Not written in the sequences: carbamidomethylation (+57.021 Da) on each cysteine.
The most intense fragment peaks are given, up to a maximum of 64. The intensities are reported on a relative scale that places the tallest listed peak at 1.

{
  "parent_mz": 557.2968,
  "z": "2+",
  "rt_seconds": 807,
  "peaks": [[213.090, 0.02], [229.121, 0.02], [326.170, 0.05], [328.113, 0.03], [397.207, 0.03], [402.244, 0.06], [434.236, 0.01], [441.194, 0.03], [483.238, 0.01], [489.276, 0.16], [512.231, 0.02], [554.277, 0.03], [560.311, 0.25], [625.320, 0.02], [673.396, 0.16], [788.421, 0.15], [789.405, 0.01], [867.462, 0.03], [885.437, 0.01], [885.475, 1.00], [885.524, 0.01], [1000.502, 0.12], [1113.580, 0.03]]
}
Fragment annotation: 402.244 y4 | 489.276 y5 +S | 560.311 y6 +A | 673.396 y7 +L | 788.421 y8 +D | 885.475 y9 +P | 1000.502 y10 +D | 229.121 b2 +ID | 326.170 b3 +P | 441.194 b4 +D | 554.277 b5 +L | 625.320 b6 +A | 867.462 y9-H2O | 434.236 y9-H2O²⁺ | 1113.580 p | 328.113 int. DPD | 397.207 int. PDLA
Best hit: IDPDLASGVAR
Confidence: 0.99
PTMs: none
Theoretical neutral mass: 1112.5826 Da
Precursor error: -3.2 ppm
Explained intensity: 97%
Protein's organism: Akkermansia muciniphila
Neutral mass: 1112.579 Da
Residues the ladder does not order: G8-R11

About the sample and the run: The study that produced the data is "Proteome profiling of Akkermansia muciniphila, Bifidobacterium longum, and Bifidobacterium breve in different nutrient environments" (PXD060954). Taxon: Akkermansia muciniphila ATCC BAA-835. Sample conditions: strain: ATCC BAA-835; treatment: monoculture; medium: BHI base medium; material: cell pellet; time: 24 h. The protein sample was treated with trypsin for digestion. For these measurements the instrument was timsTOF Pro.